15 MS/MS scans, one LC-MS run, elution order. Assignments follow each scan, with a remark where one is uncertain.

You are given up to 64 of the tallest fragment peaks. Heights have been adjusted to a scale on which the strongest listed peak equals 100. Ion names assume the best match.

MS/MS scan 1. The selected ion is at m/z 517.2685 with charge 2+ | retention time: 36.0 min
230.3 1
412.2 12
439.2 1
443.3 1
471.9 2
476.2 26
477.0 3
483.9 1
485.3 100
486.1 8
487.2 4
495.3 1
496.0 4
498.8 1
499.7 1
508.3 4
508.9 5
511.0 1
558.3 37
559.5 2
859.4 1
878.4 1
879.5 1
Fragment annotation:
476.2	y4
558.3	b4
859.4	b7 +GPM[Oxidation]
508.3	parent-H2O 2+
477.0	y4 iso1
Match: [TMT6plex]-AAADGPM[Oxidation]R
Estimated confidence: 90%
Mods: a TMT 6/10/11-plex tag on the N-terminus and oxidation on M7 | Backbone bonds with an ion: 2 of 7 | Order not fixed by the main ion series: A1-D4, G5-M7

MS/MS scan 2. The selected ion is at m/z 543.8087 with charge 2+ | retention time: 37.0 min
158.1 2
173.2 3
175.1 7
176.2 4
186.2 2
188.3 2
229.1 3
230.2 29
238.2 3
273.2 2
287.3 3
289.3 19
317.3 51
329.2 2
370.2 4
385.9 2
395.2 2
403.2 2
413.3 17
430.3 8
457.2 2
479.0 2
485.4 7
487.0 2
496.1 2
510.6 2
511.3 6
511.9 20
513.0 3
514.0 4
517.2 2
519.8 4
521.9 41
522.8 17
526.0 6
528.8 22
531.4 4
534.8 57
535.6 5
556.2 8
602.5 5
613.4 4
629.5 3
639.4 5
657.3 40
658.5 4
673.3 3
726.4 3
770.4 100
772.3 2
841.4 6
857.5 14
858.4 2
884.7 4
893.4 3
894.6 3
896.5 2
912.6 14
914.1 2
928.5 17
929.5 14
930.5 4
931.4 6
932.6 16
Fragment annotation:
175.1	y1 +R
430.3	y4 +PSA
531.4	y5 +T
602.5	y6 +A
673.3	y7 +A
770.4	y8 +P
385.9	y8 2+
317.3	b1 +[TMT6plex]-S
485.4	b3 +PA
556.2	b4 +A
657.3	b5 +T
841.4	b7 +PS
912.6	b8 +A
229.1	y2-NH3
413.3	y4-NH3
639.4	b5-H2O
894.6	b8-H2O
289.3	a1
534.8	parent-H2O 2+
658.5	b5 iso1
Match: [TMT6plex]-SPAATPSAR
Estimated confidence: 98%
Mods: a TMT 6/10/11-plex tag on the N-terminus | Backbone bonds with an ion: 7 of 8 | Order not fixed by the main ion series: P6-S7

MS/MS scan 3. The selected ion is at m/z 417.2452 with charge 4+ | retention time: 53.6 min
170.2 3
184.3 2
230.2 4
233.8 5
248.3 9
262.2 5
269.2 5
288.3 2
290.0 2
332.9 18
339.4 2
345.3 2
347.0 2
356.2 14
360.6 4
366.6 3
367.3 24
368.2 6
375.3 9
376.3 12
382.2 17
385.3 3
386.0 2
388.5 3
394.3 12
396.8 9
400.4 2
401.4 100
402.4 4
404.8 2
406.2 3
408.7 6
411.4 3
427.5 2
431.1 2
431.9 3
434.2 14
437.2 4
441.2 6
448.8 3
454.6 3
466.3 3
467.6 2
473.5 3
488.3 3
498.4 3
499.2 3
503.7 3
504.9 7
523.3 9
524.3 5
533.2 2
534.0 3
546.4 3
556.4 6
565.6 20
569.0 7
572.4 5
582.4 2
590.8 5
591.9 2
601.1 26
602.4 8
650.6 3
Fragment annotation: none made
Match: no reliable match

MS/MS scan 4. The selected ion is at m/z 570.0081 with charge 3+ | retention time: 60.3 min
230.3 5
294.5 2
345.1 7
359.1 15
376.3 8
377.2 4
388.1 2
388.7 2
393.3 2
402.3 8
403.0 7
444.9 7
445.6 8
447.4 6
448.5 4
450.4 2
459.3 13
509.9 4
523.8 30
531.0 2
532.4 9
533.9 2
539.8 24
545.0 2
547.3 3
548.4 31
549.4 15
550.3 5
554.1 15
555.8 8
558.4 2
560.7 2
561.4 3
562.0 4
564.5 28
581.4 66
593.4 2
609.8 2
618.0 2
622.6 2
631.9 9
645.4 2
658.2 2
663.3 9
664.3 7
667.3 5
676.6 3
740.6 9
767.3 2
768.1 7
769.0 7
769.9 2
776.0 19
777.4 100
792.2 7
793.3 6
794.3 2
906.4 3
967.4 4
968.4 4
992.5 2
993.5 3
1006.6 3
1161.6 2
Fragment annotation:
376.3	y1 +K[TMT6plex]
447.4	y2 +A
548.4	y3 +T
663.3	y4 +D
792.2	y5 +E
992.5	y7 +SI
561.4	y8 2+ +E
402.3	b3 2+ +[TMT6plex]-K[TMT6plex]ES
459.3	b4 2+ +I
523.8	b5 2+ +E
359.1	y1-NH3 or b2 2+
Match: [TMT6plex]-K[TMT6plex]ESIEDTAK[TMT6plex]
Estimated confidence: 99%
Mods: a TMT 6/10/11-plex tag on the N-terminus, a TMT 6/10/11-plex tag on K1 and a TMT 6/10/11-plex tag on K9 | Backbone bonds with an ion: 8 of 8 | Order not fixed by the main ion series: none

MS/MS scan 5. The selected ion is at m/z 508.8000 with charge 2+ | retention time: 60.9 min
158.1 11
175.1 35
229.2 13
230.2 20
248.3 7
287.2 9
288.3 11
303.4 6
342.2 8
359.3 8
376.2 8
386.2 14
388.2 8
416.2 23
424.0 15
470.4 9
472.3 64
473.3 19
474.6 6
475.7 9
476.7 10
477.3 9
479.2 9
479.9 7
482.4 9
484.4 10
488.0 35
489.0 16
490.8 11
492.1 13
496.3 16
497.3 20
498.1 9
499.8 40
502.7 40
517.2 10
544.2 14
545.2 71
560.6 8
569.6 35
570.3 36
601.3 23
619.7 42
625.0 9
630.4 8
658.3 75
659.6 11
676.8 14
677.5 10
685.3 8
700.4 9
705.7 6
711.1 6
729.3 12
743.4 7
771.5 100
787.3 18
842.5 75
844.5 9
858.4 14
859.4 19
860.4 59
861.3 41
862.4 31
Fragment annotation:
175.1	y1 +R
359.3	y3 +LA
472.3	y4 +I
601.3	y5 +E
287.2	b1 +[TMT6plex]-G
416.2	b2 +E
545.2	b3 +E
658.3	b4 +I
771.5	b5 +L
842.5	b6 +A
158.1	y1-NH3
342.2	y3-NH3
388.2	a2
517.2	a3
630.4	a4
743.4	a5
499.8	parent-H2O 2+
473.3	y4 iso1
Match: [TMT6plex]-GEEILAR
Estimated confidence: 90%
Mods: a TMT 6/10/11-plex tag on the N-terminus | Backbone bonds with an ion: 6 of 6 | Order not fixed by the main ion series: none

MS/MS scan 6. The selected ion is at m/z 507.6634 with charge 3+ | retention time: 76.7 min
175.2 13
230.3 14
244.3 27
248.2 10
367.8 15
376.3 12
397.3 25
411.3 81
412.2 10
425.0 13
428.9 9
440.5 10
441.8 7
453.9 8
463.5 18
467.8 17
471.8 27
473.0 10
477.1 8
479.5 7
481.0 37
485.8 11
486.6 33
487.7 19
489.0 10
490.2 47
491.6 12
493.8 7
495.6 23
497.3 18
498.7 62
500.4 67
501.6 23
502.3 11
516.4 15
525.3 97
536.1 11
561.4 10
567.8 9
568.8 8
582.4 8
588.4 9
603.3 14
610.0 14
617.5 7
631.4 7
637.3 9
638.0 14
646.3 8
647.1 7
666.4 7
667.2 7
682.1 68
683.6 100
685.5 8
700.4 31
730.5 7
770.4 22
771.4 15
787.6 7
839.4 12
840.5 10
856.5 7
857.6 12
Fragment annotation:
376.3	y1 +K[TMT6plex]
490.2	y3 +GG
603.3	y4 +L
700.4	y5 +P
787.6	y6 +S
467.8	y7 2+ +F
367.8	b2 2+ +[TMT6plex]-K[TMT6plex]F
411.3	b3 2+ +S
516.4	b5 2+ +PL
Match: [TMT6plex]-K[TMT6plex]FSPLGGK[TMT6plex]
Estimated confidence: 85%
Mods: a TMT 6/10/11-plex tag on the N-terminus, a TMT 6/10/11-plex tag on K1 and a TMT 6/10/11-plex tag on K8 | Backbone bonds with an ion: 6 of 7 | Order not fixed by the main ion series: none

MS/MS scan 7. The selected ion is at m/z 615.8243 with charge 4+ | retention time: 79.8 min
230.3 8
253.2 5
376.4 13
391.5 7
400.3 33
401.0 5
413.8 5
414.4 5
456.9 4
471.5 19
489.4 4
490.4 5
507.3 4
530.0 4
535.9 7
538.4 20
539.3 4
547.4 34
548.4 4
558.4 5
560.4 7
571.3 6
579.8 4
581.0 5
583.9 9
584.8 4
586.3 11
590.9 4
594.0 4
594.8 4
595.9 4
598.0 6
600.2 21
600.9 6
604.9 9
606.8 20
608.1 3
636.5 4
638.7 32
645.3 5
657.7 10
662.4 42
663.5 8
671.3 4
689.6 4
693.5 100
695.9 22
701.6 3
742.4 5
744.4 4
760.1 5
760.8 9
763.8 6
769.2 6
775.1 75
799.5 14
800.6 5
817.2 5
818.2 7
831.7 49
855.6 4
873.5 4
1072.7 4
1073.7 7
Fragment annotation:
376.4	y1 +K[TMT6plex]
490.4	y2 +N
547.4	y3 +G
662.4	y4 +D
799.5	y5 +H
400.3	y5 2+
538.4	y7 2+ +YI
595.9	y8 2+ +D
760.8	y11 2+ +ETV
818.2	y12 2+ +D
471.5	b6 2+
586.3	b8 2+ +ET
693.5	b10 2+ +VD
775.1	b11 2+ +Y
831.7	b12 2+ +I
638.7	b14 3+ +HD
657.7	b15 3+ +G
695.9	y10 2+ or b16 3+
548.4	y3 iso1
663.5	y4 iso1
800.6	y5 iso1
Match: [TMT6plex]-RPTLEDETVDYIHDGNK[TMT6plex]
Estimated confidence: 99%
Mods: a TMT 6/10/11-plex tag on the N-terminus and a TMT 6/10/11-plex tag on K17 | Backbone bonds with an ion: 11 of 16 | Order not fixed by the main ion series: R1-E5, E7-T8

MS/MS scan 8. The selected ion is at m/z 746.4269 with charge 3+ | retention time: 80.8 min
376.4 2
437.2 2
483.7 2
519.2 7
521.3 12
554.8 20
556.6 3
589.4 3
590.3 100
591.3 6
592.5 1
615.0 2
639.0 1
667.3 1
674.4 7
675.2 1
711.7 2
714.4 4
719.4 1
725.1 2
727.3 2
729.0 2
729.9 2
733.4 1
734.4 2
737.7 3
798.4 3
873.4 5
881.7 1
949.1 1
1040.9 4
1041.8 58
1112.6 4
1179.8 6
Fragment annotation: none made
Match: no confident match

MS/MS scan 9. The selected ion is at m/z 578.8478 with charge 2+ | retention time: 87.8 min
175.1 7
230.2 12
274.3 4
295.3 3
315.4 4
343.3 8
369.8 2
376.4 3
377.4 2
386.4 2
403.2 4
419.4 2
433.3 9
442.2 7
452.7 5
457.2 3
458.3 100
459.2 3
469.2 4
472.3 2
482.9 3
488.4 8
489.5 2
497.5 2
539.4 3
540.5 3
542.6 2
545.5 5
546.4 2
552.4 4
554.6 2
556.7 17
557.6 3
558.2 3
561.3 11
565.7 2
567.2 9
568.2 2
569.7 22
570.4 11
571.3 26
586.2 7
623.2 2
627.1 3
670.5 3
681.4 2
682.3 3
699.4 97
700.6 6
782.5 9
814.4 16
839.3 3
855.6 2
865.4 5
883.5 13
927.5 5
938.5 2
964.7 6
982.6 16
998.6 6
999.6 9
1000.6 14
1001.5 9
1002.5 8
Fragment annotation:
175.1	y1 +R
274.3	y2 +V
699.4	y6
814.4	y7 +D
343.3	b1 +[TMT6plex]-L
458.3	b2 +D
571.3	b3 +L
782.5	b5 +PN
883.5	b6 +T
982.6	b7 +V
472.3	y4-NH3
681.4	y6-H2O
682.3	y6-NH3
865.4	b6-H2O
964.7	b7-H2O
315.4	a1
855.6	a6
569.7	parent-H2O 2+
459.2	b2 iso1
Match: [TMT6plex]-LDLPNTVR
Estimated confidence: 98%
Mods: a TMT 6/10/11-plex tag on the N-terminus | Backbone bonds with an ion: 6 of 7 | Order not fixed by the main ion series: P4-N5

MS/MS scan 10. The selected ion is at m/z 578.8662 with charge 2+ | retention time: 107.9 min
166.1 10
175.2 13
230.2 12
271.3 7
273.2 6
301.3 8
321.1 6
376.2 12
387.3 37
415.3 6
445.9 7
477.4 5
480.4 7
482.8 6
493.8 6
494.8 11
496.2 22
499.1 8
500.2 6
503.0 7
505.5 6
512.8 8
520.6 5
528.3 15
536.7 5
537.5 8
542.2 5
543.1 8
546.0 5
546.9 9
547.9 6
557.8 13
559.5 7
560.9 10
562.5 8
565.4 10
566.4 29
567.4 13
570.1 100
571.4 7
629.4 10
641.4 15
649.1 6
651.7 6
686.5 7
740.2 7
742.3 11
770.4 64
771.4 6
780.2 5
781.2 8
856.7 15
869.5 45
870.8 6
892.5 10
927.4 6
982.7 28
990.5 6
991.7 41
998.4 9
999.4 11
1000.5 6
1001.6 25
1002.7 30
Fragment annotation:
175.2	y1 +R
629.4	y5
856.7	y7 +NI
301.3	b1 +[TMT6plex]-A
415.3	b2 +N
528.3	b3 +I
641.4	b4 +L
770.4	b5 +E
869.5	b6 +V
982.7	b7 +I
273.2	a1
387.3	y3 or a2
570.1	parent-H2O 2+
771.4	b5 iso1
Match: [TMT6plex]-ANILEVIR
Estimated confidence: 65%
Close rivals: [TMT6plex]-ANLLEVIR (35%)

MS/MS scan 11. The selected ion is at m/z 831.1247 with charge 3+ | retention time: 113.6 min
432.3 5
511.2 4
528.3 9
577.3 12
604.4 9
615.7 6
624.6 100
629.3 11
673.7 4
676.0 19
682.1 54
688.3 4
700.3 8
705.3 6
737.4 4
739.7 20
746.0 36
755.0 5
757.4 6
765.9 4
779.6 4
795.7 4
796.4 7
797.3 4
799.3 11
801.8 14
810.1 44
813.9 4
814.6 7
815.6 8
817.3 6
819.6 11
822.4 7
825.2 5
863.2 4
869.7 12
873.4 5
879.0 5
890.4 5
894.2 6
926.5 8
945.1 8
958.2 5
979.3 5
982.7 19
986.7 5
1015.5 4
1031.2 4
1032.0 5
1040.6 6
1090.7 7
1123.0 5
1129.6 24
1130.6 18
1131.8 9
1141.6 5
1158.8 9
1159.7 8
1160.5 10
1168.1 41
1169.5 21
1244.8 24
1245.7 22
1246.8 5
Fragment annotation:
577.3	y4
890.4	y7 +GQQ
624.6	y8 2+ +K[TMT6plex]
682.1	y9 2+ +D
739.7	y10 2+ +D
869.7	y12 2+ +FL
926.5	y13 2+ +L
982.7	y14 2+ +L
746.0	y16 3+ +RD
528.3	b4
1129.6	b9
1244.8	b10 +D
801.8	b11 2+ +K[TMT6plex]
894.2	b13 2+ +GQ
958.2	b14 2+ +Q
815.6	y6-H2O
737.4	b6-NH3
1130.6	b9 iso1
1245.7	b10 iso1
Match: [Acetyl]-VDRDLLFLDDK[TMT6plex]GQQGGSK[TMT6plex]
Estimated confidence: 99%
Mods: acetylation on the N-terminus, a TMT 6/10/11-plex tag on K11 and a TMT 6/10/11-plex tag on K18 | Backbone bonds with an ion: 10 of 17 | Order not fixed by the main ion series: V1-D2, R3-D4, F7-L8, G12-Q13, G15-K18

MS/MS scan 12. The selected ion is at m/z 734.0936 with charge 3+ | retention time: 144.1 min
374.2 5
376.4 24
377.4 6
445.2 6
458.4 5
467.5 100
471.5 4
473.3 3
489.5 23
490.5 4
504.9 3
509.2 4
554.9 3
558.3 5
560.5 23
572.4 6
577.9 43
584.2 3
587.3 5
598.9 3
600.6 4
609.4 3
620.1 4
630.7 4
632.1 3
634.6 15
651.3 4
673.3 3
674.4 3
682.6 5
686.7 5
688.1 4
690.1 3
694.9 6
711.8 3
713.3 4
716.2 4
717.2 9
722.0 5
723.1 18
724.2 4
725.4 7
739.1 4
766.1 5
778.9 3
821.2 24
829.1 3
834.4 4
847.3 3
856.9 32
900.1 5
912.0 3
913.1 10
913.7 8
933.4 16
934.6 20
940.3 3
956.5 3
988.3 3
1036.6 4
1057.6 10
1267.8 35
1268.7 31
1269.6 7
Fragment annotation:
376.4	y1 +K[TMT6plex]
489.5	y2 +L
560.5	y3 +A
467.5	y6 2+ +PLY
572.4	y8 2+ +PI
1057.6	b7
577.9	b8 2+ +P
1267.8	b9 +I
634.6	b9 2+
821.2	b12 2+ +PLY
856.9	b13 2+ +A
913.1	b14 2+ or y14-H2O 2+
377.4	y1 iso1
490.5	y2 iso1
1268.7	b9 iso1
Match: [TMT6plex]-QILQDDDPIPLYALK[TMT6plex]
Estimated confidence: 98%
Mods: a TMT 6/10/11-plex tag on the N-terminus and a TMT 6/10/11-plex tag on K15 | Backbone bonds with an ion: 6 of 14 | Order not fixed by the main ion series: Q1-D7, P10-Y12

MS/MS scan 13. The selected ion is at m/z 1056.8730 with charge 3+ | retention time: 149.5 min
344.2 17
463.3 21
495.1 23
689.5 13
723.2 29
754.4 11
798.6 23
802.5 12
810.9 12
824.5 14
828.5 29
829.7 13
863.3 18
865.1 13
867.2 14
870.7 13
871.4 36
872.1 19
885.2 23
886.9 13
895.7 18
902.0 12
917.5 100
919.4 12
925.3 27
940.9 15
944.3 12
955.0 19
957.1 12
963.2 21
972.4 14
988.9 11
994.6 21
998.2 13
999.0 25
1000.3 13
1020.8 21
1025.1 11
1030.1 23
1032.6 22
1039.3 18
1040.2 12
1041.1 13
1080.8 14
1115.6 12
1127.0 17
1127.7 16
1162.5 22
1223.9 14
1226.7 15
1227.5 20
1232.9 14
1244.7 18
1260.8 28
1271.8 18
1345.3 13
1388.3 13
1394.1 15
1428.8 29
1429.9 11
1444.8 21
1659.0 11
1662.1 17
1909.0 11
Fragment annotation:
463.3	y2 +SK[TMT6plex]
723.2	y4 +EM
1226.7	y8
1428.8	y10 +TT
1909.0	y15
955.0	y15 2+
1127.0	y18 2+ +PFV
917.5	b7
1260.8	b10 +PFV
871.4	b15 2+
972.4	b17 2+ +TT
1223.9	b21 2+
963.2	b17-H2O 2+
1020.8	b18-H2O 2+
1429.9	y10 iso1
Match: [TMT6plex]-M[Oxidation]GAVDVVPFVPVANVTTDEC[Carbamidomethyl]VEMSK[TMT6plex]
Estimated confidence: 85%
Mods: a TMT 6/10/11-plex tag on the N-terminus, oxidation on M1, carbamidomethylation on C20 and a TMT 6/10/11-plex tag on K25 | Backbone bonds with an ion: 6 of 24 | Order not fixed by the main ion series: M1-V7, P8-V10, P11-V15, D18-V21, E22-M23, S24-K25

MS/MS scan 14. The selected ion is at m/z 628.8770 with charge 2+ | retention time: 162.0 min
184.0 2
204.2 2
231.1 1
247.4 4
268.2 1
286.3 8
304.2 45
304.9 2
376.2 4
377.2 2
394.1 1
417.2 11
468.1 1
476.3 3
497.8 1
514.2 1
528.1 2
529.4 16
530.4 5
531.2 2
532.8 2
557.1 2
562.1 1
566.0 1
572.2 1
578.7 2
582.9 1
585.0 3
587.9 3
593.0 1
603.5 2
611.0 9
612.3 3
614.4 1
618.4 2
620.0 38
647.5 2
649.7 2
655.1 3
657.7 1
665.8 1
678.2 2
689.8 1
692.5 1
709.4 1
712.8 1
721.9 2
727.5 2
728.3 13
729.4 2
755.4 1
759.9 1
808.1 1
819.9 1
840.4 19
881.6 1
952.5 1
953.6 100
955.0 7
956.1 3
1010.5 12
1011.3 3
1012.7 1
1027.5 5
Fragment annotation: none made
Match: no reliable match

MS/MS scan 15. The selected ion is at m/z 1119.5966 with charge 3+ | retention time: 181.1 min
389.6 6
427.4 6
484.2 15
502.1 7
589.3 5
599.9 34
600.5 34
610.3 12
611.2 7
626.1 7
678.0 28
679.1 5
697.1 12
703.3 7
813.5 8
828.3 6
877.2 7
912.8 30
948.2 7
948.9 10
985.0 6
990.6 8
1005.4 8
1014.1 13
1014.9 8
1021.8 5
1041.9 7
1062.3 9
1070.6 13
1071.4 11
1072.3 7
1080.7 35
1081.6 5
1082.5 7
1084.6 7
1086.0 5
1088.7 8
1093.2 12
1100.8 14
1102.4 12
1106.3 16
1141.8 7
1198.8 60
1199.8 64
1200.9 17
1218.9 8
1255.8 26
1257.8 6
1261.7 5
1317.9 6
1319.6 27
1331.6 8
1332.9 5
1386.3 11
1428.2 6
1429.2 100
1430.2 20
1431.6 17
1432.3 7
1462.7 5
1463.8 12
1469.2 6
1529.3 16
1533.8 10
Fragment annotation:
610.3	y3 +SFK[TMT6plex]
1198.8	y9
599.9	y9 2+
678.0	y10 2+ +R
877.2	y14 2+
912.8	y15 2+ +A
948.2	y16 2+ +A
1070.6	y18 2+ +LM
1319.6	y23 2+
1428.2	y25 2+ +SM
990.6	y26 3+ +I
502.1	b4
589.3	b5 +S
1331.6	b12
1462.7	b13 +M
1533.8	b14 +A
1317.9	b25 2+
1084.6	y8-NH3
484.2	b4-H2O
703.3	b6-NH3
Match: [Acetyl]-MQSISMQDLAALMAAQQAARPPPALISFK[TMT6plex]
Estimated confidence: 90%
Mods: acetylation on the N-terminus and a TMT 6/10/11-plex tag on K29 | Backbone bonds with an ion: 13 of 28 | Order not fixed by the main ion series: M1-S3, Q7-A11, Q16-A19, P21-L25, S27-K29

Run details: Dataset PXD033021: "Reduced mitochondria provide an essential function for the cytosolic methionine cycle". Organism: Paratrimastix pyriformis. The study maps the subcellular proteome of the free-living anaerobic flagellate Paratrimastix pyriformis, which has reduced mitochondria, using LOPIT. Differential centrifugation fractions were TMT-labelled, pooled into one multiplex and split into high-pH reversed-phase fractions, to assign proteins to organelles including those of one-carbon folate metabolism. Recorded for this sample: material: cells; tmt channels: differential centrifugation subcellular fractions (LOPIT). The proteins underwent trypsin digestion. The peptide ions were fragmented by CID; the mass spectrometer was Orbitrap Fusion. Low-resolution MS/MS; allow 0.5 m/z on fragment masses.